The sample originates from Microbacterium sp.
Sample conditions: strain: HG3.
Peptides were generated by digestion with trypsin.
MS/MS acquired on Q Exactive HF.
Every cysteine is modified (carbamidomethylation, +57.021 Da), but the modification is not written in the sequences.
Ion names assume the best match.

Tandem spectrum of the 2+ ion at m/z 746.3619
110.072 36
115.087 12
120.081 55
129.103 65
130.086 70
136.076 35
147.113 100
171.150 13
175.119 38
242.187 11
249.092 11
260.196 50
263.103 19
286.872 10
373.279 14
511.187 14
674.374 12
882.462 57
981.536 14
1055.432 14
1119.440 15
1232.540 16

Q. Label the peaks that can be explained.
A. 147.113 = y1 +K | 260.196 = y2 +L | 373.279 = y3 +I | 674.374 = y6 +ADD | 882.462 = y8 +HA | 981.536 = y9 +V | 263.103 = b2 +FD | 511.187 = b4 +TM(ox) | 1119.440 = b10 | 1232.540 = b11 +I | 129.103 = y1-H2O | 130.086 = y1-NH3 | 242.187 = y2-H2O | 249.092 = internal TM(ox) | 110.072 = imm(H) | 120.081 = imm(F)

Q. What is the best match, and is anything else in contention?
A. FDTM(ox)VHAADDILK
ID confidence: firm